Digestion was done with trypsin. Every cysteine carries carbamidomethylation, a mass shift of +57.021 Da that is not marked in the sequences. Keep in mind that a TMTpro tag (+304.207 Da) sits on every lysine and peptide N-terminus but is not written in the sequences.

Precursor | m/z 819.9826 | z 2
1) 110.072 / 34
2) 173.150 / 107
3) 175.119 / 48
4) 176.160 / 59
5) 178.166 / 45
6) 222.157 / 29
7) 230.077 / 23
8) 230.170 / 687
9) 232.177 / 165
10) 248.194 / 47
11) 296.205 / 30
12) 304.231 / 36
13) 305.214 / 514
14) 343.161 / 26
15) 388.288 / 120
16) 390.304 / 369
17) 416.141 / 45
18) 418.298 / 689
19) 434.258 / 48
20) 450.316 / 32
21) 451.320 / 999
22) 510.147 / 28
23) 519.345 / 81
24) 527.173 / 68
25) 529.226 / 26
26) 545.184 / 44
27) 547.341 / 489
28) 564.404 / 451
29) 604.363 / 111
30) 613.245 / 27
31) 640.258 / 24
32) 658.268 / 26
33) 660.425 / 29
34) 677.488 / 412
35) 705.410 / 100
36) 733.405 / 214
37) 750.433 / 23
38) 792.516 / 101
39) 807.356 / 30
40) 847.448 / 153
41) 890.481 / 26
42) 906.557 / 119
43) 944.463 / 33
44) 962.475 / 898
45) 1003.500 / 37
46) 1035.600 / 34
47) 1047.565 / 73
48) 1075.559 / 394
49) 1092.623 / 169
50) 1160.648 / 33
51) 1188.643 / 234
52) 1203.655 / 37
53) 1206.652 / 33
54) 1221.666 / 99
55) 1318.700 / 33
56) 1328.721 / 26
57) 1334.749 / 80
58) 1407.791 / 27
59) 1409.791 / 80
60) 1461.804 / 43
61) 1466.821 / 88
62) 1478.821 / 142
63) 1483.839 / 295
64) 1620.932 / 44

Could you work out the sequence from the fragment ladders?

From precursor m/z 819.9826 and charge 2+, the neutral mass comes to 1637.951 Da.

Reading from the C-terminal end, the y series starts at water plus a proton (19.018):
y1 451.320: +432.302 = K(+304.21)
y2 564.404: +113.084 = L/I
y3 677.488: +113.084 = L/I
y4 792.516: +115.028 = D
y5 906.557: +114.041 = N
y6 1035.600: +129.043 = E
y7 1092.623: +57.023 = G
y8 1221.666: +129.043 = E
What is left from the last y ion to MH+: 417.29 = L/I with the terminal +304.21

From a start of one proton (1.007), the b ions read from the N-terminal end:
b1 418.298: +417.291 = L/I with the terminal +304.21
b2 547.341: +129.043 = E
b3 604.363: +57.022 = G
b4 733.405: +129.042 = E
b5 847.448: +114.043 = N
b6 962.475: +115.027 = D
b7 1075.559: +113.084 = L/I
b8 1188.643: +113.084 = L/I
Gap from the last b ion to MH+ - H2O: 432.30 = K(+304.21)

matched_peptide = LEGENDLLK; calculated_mass = 1637.949 Da. The ladders do not distinguish L from I.

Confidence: 99%
Fragment annotation: {"y(1)": 451.32, "b(6)": 962.48, "b(1)": 418.30, "tag ion": 305.21, "b(2)": 547.34, "y(2)": 564.40, "y(3)": 677.49, "b(7)": 1075.56, "a(1)": 390.30, "b(8)": 1188.64, "b(4)": 733.41, "y(7)": 1092.62, "b(5)": 847.45, "y(5)": 906.56, "b(3)": 604.36, "y(4)": 792.52, "a(4)": 705.41, "y(8)": 1221.67, "a(2)": 519.35, "a(7)": 1047.57, "internal GEND": 416.14, "y(8)-H2O": 1203.66, "y(6)": 1035.60, "b(6)-H2O": 944.46, "a(8)": 1160.65, "internal NDL": 343.16, "internal ND": 230.08}